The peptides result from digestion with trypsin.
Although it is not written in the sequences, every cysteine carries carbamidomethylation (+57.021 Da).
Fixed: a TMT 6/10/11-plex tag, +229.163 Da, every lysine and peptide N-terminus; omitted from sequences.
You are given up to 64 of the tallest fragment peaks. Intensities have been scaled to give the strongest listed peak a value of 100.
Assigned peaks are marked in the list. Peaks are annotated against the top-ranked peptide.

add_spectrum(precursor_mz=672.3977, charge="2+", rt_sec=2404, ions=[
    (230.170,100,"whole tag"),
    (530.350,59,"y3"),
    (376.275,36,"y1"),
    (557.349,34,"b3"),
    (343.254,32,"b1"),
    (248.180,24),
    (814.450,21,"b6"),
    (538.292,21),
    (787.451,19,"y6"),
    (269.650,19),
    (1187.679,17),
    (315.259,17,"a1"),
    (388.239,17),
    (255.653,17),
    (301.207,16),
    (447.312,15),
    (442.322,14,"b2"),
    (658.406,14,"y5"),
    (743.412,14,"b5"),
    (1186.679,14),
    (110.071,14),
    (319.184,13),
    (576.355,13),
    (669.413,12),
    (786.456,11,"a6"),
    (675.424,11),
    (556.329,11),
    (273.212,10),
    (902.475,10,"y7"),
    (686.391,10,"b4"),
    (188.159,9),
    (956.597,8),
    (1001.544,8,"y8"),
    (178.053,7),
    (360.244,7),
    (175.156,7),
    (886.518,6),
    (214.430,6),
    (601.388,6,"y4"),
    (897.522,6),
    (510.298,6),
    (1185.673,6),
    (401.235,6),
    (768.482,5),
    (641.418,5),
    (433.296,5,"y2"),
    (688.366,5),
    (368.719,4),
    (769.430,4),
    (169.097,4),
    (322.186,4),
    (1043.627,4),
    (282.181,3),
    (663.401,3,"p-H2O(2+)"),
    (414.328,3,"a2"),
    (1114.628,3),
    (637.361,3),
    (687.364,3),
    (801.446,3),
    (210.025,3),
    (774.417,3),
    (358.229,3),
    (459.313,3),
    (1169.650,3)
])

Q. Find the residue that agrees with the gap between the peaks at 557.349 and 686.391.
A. The interval measures 129.042 and matches glutamate (E), residue mass 129.043.

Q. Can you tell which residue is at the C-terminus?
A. K = lysine.

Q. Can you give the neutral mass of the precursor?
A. 1342.781 Da, the result of (m/z minus 1.00728) times 2.

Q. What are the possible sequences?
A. LVDEGAPGK, probability 99%

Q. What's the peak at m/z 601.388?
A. m/z 601.388 is identified as y4, representing the last 4 residues (APGK), charge 1+.

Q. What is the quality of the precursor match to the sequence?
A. The calculated value is m/z 672.4004, and the resulting error is -4.0 ppm.

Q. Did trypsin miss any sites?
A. Missed cleavages: none.